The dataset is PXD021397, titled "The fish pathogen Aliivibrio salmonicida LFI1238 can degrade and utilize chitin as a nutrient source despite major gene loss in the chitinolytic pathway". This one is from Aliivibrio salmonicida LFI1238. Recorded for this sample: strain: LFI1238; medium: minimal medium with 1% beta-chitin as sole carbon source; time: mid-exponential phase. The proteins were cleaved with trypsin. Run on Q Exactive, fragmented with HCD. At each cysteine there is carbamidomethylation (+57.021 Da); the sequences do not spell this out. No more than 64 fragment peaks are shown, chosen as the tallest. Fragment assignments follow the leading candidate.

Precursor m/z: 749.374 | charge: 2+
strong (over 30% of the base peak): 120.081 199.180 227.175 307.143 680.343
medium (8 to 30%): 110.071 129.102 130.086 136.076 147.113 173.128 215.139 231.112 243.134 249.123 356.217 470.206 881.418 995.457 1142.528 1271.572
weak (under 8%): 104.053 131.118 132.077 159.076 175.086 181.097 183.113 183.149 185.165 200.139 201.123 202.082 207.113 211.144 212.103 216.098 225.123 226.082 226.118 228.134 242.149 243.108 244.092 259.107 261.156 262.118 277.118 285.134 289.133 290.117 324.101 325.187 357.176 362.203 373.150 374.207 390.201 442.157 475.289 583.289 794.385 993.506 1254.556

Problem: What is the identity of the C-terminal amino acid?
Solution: Lysine, symbol K.

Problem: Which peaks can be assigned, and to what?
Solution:
- y1, 147.113
- y2, 307.143
- y3, 470.206
- y4, 583.289
- y5, 680.343
- y6, 794.385
- y7, 881.418
- y8, 995.457
- y9, 1142.528
- y10, 1271.572
- b2, 227.175
- b3, 356.217
- y1-H2O, 129.102
- y1-NH3, 130.086
- y2-H2O, 289.133
- y2-NH3, 290.117
- y10-NH3, 1254.556
- a2, 199.180
- internal-PL-CO, 183.149
- internal-NS, 202.082
- internal-PL, 211.144
- internal-NP, 212.103
- internal-LE-CO, 215.139
- internal-LE-H2O, 225.123
- internal-LE, 243.134
- internal-EF-CO, 249.123
- internal-EF-H2O, 259.107
- internal-FN, 262.118
- internal-EF, 277.118
- internal-YC, 324.101
- internal-NPL, 325.187
- internal-PLY, 374.207
- internal-LEF, 390.201
- imm(F), 120.081
- imm(Y), 136.076

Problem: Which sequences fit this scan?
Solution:
* ILEFNSNPLYCK: 99%